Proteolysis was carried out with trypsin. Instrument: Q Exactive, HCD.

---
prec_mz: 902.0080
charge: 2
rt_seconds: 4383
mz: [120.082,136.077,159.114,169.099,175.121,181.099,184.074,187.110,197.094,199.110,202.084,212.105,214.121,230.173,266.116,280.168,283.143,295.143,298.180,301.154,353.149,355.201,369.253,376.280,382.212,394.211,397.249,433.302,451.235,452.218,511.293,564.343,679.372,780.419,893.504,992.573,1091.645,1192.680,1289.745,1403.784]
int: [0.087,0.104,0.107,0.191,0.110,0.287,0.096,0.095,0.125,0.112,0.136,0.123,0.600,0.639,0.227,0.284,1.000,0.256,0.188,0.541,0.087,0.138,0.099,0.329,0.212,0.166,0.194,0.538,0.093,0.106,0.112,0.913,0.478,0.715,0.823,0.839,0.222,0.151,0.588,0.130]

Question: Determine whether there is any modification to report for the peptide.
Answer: Yes. Present: a TMT 6/10/11-plex tag on K15.

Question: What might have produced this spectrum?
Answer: VNSVNPTVVLTDMGK(tmt)
Match confidence: very high, 99%

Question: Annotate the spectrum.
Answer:
* 159.114 = internal-SV-28
* 169.099 = internal-SV-18
* 181.099 = internal-PT-18
* 184.074 = internal-NS-18
* 187.110 = internal-SV
* 197.094 = b2-17
* 199.110 = internal-PT
* 202.084 = internal-NS
* 212.105 = internal-NP
* 214.121 = b2
* 230.173 = whole tag
* 280.168 = internal-PTV-18
* 283.143 = b3-18
* 298.180 = internal-PTV
* 301.154 = b3
* 376.280 = y1
* 382.212 = b4-18
* 397.249 = internal-PTVV
* 433.302 = y2
* 564.343 = y3
* 679.372 = y4
* 780.419 = y5
* 893.504 = y6
* 992.573 = y7
* 1091.645 = y8
* 1289.745 = y10
* 1403.784 = y11

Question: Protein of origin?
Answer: Carbonyl reductase [NADPH] 2 (Cbr2, P08074, Mus musculus), residues 174 to 188.

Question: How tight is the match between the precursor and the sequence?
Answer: m/z (calc) = 901.9978; error = +11.3 ppm.